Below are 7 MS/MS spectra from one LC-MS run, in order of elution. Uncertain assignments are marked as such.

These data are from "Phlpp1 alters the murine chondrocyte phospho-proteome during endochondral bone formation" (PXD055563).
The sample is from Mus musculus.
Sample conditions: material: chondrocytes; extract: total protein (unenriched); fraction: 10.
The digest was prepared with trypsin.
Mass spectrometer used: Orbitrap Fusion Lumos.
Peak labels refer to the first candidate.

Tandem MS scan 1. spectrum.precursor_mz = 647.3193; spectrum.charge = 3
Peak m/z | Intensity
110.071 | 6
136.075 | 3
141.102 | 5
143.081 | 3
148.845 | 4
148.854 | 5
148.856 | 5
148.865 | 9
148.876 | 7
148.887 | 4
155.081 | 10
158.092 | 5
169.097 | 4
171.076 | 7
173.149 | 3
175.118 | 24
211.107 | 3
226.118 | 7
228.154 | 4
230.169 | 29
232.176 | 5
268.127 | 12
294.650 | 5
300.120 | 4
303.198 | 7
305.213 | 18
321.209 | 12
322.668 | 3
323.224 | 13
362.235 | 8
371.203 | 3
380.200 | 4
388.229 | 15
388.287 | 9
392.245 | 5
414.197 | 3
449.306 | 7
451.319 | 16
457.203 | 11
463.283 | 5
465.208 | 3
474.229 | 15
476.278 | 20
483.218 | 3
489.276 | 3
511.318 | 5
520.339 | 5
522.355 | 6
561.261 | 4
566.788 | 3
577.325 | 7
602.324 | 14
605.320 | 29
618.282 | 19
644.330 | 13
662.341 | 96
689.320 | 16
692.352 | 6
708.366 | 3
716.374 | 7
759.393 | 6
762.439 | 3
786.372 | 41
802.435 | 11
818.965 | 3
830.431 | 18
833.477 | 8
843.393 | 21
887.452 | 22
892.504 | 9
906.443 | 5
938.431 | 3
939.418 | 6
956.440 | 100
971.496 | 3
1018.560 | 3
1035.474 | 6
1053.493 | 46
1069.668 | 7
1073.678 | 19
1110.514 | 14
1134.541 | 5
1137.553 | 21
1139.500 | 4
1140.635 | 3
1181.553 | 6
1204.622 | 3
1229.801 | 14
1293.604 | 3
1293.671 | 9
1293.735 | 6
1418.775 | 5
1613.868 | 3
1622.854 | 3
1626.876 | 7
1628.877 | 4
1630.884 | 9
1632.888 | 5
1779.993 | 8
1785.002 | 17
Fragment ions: 175.118: y1 +R; 474.229: y4 +P[+15.9949]GE; 561.261: y5 +S; 618.282: y6 +G; 689.320: y7 +A; 786.372: y8 +P; 843.393: y9 +G; 956.440: y10 +P[+15.9949]; 1053.493: y11 +P; 1110.514: y12 +G; 1181.553: y13 +A; 362.235: b1 +[+304.2071]-G; 476.278: b2 +N; 605.320: b3 +E; 662.341: b4 +G; 759.393: b5 +P; 830.431: b6 +A; 887.452: b7 +G; 158.092: y1-NH3; 457.203: y4-NH3; 938.431: y10-H2O; 939.418: y10-NH3; 1035.474: y11-H2O; 644.330: b4-H2O; 1137.553: b10-NH3; 577.325: a3; 802.435: a6; 141.102: internal PA-CO; 143.081: internal P[+15.9949]G-CO; 155.081: internal GP; 169.097: internal PA; 171.076: internal P[+15.9949]G; 211.107: internal PP[+15.9949]; 226.118: internal GPA; 268.127: internal GPP[+15.9949]; 300.120: internal P[+15.9949]GE; 483.218: internal P[+15.9949]GPAGS; 305.213: intact tag
Top hit: [+304.2071]-GNEGPAGPP[+15.9949]GPAGSP[+15.9949]GER
Chance of being right: 0.75

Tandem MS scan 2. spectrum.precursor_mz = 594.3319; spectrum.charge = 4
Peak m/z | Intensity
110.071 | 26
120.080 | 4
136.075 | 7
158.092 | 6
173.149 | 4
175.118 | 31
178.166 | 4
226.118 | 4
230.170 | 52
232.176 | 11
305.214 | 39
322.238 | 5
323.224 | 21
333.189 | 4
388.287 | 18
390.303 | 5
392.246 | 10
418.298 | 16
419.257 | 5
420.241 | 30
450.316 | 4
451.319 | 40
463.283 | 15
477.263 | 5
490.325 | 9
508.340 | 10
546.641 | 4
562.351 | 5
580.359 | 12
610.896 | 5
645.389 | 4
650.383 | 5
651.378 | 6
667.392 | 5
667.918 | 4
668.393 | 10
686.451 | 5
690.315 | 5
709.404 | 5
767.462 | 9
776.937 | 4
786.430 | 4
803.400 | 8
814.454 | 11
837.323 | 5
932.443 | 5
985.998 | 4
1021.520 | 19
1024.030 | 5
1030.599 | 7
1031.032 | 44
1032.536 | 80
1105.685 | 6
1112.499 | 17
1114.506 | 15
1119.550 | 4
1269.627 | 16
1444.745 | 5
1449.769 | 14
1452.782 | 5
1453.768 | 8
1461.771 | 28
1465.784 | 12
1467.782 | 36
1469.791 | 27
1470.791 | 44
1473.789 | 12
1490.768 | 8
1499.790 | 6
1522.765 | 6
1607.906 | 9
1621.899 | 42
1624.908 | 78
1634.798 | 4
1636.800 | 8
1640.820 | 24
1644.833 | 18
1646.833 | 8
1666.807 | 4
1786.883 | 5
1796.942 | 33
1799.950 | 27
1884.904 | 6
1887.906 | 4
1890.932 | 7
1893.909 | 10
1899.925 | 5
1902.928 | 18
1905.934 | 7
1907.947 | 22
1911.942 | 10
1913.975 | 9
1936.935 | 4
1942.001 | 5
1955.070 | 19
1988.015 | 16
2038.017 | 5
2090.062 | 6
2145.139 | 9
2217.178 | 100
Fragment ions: 451.319: y1 +K[+304.2071]; 580.359: y2 +E; 709.404: y3 +E; 1269.627: y8; 1955.070: y12; 420.241: b1 +[+304.2071]-D; 477.263: b2 +G; 1105.685: b5 +PVK[+304.2071]; 562.351: y2-H2O; 392.246: a1; 305.214: intact tag
Top hit: [+304.2071]-DGPVK[+304.2071]PQSPEEEK[+304.2071] and a sodium ion in place of a proton (+21.982 Da), position not fixed by the fragments
Chance of being right: 0.40

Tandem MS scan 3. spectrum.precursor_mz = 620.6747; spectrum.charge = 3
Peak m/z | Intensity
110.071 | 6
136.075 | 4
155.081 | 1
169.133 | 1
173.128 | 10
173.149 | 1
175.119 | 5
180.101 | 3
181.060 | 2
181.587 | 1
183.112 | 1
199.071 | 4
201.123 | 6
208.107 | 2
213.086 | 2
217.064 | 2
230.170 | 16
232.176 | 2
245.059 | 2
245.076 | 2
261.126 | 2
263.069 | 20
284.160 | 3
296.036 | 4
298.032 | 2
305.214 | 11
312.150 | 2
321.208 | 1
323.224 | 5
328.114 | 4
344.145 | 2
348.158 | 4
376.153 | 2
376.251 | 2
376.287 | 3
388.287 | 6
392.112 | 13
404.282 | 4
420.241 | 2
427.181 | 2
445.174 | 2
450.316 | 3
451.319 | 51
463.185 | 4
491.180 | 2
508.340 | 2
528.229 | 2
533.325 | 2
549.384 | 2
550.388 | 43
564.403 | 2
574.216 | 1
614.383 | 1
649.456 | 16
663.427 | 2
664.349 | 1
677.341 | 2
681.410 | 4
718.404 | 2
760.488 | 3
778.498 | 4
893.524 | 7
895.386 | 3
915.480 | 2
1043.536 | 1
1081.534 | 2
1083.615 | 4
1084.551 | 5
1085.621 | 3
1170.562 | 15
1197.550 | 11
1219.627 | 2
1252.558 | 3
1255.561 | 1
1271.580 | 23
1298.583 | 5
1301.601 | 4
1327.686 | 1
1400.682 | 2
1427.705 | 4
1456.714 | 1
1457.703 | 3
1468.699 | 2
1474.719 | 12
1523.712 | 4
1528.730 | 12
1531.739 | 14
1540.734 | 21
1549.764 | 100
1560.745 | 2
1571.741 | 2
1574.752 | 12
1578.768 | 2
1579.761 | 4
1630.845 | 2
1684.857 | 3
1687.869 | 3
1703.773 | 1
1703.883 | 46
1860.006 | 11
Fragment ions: 451.319: y1 +K[+304.2071]; 508.340: y2 +G; 915.480: y7; 1043.536: y8 +Q; 1327.686: y11 +ANV; 664.349: y11^2+; 404.282: b1 +[+304.2071]-V; 533.325: b2 +E; 718.404: b4 +AN; 376.287: a1; 1860.006: prec; 305.214: intact tag
Top hit: [+304.2071]-VEANVQAGAGEGK[+304.2071], carrying a sodium ion in place of a proton (+21.982 Da) at an undetermined site
Chance of being right: 0.35

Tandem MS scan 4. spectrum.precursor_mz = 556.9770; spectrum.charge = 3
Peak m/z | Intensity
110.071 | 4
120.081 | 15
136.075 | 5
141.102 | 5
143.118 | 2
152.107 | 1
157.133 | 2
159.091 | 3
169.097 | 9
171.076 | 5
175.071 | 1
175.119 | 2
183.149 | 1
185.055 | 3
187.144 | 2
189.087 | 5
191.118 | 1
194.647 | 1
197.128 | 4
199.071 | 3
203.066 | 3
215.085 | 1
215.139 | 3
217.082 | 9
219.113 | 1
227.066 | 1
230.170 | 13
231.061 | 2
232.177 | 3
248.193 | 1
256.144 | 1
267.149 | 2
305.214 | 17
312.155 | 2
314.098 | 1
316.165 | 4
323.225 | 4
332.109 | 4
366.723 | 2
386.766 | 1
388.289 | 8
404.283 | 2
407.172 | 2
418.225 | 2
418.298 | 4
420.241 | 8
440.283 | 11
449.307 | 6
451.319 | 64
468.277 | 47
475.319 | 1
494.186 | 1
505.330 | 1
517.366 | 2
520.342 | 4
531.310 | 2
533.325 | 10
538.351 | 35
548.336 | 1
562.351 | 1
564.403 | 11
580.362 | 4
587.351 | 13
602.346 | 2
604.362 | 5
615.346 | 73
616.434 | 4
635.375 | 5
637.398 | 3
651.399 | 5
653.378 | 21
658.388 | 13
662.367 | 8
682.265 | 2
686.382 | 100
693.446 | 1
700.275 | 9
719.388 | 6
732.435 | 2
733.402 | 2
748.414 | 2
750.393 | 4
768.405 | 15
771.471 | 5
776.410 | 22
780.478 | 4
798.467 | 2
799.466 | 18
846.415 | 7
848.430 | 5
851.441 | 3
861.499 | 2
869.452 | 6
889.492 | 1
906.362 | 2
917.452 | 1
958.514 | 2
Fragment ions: 451.319: y1 +K[+304.2071]; 538.351: y2 +S; 653.378: y3 +D; 768.405: y4 +D; 869.452: y5 +T; 468.277: b1 +[+304.2071]-Y; 615.346: b2 +F; 686.382: b3 +A; 799.466: b4 +L; 520.342: y2-H2O; 750.393: y4-H2O; 851.441: y5-H2O; 440.283: a1; 587.351: a2; 658.388: a3; 771.471: a4; 175.071: internal DS-CO; 185.055: internal DS-H2O; 187.144: internal LT-CO; 189.087: internal TD-CO; 191.118: internal FA-CO; 197.128: internal LT-H2O; 199.071: internal TD-H2O; 203.066: internal DS; 215.139: internal LT; 217.082: internal TD; 219.113: internal FA; 231.061: internal DD; 314.098: internal TDD-H2O; 332.109: internal TDD; 120.081: Imm-F; 136.075: Imm-Y; 305.214: intact tag
Top hit: [+304.2071]-YFALTDDSK[+304.2071] at M+1
Chance of being right: 0.99

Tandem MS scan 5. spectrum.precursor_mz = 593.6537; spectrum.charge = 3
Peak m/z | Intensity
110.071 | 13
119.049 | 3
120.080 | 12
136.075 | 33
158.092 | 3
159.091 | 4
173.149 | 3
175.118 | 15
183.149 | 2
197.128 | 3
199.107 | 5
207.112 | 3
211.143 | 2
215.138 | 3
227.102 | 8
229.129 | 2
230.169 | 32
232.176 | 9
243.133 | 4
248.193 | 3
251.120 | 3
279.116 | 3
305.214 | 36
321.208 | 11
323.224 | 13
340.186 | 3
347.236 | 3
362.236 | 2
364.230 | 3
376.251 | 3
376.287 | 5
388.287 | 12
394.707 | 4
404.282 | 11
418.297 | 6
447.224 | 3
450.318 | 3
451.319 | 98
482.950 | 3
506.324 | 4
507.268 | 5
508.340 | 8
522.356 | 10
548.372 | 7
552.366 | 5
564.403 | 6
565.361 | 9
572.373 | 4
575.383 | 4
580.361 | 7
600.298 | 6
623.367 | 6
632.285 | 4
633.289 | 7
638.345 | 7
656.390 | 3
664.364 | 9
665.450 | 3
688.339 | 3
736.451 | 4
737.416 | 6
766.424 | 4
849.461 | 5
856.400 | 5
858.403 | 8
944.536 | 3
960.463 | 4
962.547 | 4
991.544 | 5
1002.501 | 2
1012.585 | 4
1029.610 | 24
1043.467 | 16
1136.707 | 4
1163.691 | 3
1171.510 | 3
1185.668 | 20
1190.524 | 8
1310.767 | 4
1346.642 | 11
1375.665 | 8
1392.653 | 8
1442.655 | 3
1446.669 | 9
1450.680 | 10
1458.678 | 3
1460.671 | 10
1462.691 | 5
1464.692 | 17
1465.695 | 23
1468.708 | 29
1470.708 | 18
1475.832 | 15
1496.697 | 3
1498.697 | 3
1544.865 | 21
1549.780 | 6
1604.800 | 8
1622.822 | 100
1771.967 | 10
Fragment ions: 451.319: y1 +K[+304.2071]; 580.361: y2 +E; 394.707: y4^2+ +AD[+21.9819]; 1002.501: y6 +VD; 1375.665: y9 +MEI; 688.339: y9^2+; 404.282: b1 +[+304.2071]-V; 664.364: b3 +ME; 991.544: b6 +IVD; 376.287: a1; 305.214: intact tag
Top hit: [+304.2071]-VMEIVDADEK[+304.2071] with a sodium ion in place of a proton (+21.982 Da); the site is not settled
Chance of being right: 0.90

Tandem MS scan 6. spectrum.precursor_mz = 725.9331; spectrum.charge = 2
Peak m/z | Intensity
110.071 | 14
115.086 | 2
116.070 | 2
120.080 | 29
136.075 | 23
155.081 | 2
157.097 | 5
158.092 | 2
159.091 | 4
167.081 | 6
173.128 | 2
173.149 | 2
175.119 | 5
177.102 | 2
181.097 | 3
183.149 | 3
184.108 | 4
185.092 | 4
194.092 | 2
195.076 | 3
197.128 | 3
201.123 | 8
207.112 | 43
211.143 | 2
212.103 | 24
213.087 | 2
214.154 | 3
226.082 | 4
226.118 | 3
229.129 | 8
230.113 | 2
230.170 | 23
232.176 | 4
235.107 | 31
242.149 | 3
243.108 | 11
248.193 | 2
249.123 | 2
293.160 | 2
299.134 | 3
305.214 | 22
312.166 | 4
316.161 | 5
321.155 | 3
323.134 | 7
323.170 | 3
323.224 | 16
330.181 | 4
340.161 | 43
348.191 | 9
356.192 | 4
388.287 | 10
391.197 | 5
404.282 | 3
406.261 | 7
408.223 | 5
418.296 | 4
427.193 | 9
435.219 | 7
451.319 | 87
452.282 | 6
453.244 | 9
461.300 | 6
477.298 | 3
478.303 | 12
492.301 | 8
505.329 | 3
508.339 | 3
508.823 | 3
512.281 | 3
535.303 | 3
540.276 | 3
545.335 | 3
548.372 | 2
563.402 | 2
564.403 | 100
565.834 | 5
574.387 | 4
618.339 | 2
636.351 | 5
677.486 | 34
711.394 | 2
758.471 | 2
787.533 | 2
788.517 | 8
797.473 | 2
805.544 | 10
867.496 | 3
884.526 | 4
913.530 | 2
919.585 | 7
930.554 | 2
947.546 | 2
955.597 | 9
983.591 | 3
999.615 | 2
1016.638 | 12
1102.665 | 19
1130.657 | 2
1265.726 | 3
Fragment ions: 451.319: y1 +K[+304.2071]; 564.403: y2 +L; 677.486: y3 +I; 805.544: y4 +Q; 919.585: y5 +N; 1016.638: y6 +P; 508.823: y6^2+; 235.107: b2 +SF; 348.191: b3 +L; 435.219: b4 +S; 787.533: y4-H2O; 788.517: y4-NH3; 999.615: y6-NH3; 330.181: b3-H2O; 207.112: a2; 157.097: internal SP-CO; 167.081: internal SP-H2O; 173.128: internal LS-CO; 184.108: internal PN-CO; 185.092: internal SP; 201.123: internal LS; 212.103: internal PN; 214.154: internal QI-CO; 242.149: internal QI; 243.108: internal NQ; 299.134: internal SPN; 340.161: internal PNQ; 356.192: internal NQI; 427.193: internal SPNQ; 453.244: internal PNQI; 120.080: Imm-F; 305.214: intact tag
Top hit: SFLSPNQILK[+304.2071]
Chance of being right: 0.99

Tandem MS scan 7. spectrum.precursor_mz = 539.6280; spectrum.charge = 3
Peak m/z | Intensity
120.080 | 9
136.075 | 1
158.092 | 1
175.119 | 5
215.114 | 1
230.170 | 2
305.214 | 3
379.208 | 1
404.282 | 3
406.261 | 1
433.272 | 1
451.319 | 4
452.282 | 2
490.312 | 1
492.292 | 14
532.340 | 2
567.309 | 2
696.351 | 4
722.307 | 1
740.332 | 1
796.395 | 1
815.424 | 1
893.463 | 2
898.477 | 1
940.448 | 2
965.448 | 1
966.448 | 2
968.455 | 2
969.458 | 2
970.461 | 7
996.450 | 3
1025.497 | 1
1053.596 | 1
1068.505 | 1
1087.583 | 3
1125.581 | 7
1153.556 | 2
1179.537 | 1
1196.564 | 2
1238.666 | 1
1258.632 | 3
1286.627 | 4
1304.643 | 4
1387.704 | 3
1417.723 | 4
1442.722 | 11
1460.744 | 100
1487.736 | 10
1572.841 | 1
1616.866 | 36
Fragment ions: 175.119: y1 +R; 379.208: y3 +FG; 492.292: y4 +L; 404.282: b1 +[+304.2071]-V; 532.340: b2 +Q; 1125.581: b7; 1238.666: b8 +L; 158.092: y1-NH3; 215.114: y2-NH3; 740.332: y6-NH3; 940.448: y8-NH3; 1068.505: y9-NH3; 1196.564: y10-NH3; 1616.866: prec; 120.080: Imm-F; 305.214: intact tag
Top hit: [+304.2071]-VQQTVQDLFGR plus a sodium ion in place of a proton (+21.982 Da), site not determined
Chance of being right: 0.90